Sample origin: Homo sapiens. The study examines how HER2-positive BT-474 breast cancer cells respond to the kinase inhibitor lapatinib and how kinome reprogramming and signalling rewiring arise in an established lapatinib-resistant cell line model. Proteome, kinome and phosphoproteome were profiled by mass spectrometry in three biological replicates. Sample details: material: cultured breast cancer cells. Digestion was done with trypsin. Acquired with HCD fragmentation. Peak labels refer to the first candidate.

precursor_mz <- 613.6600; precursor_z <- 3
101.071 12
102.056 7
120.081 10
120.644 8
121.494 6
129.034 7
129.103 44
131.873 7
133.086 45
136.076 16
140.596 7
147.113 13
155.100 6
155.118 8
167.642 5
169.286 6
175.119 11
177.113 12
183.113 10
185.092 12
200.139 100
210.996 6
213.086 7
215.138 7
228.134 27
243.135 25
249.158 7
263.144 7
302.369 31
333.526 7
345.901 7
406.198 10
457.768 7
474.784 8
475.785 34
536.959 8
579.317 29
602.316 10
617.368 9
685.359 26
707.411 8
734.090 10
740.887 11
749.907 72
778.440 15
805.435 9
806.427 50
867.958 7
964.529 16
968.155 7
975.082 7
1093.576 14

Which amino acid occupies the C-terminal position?
K, that is, lysine.

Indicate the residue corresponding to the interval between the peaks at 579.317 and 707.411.
It works out to 128.094, which fits lysine (K) (residue mass 128.095).

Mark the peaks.
147.113 = y1 | 579.317 = y5 | 707.411 = y6 | 778.440 = y7 | 964.529 = y8 | 1093.576 = y9 | 685.359 = y11^2+ | 806.427 = y13^2+ | 228.134 = b2 | 129.103 = y1-18 | 740.887 = y12-18^2+ | 200.139 = a2 | 406.198 = int. LEY | 102.056 = E immonium | 120.081 = F immonium | 136.076 = Y immonium

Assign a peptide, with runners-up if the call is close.
1. NILEYLEWAKPFTSK (99%)

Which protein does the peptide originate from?
Serine/threonine-protein kinase MRCK alpha (CDC42BPA, Q5VT25), residues 52 to 66.

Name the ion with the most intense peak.
Assignment for m/z 200.139: a2, i.e. the first 2 residues (NI), charge 1+, minus CO.

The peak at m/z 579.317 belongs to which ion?
Ion y5 is the peak at m/z 579.317: the last 5 residues (PFTSK), charge 1+.

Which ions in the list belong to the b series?
b2.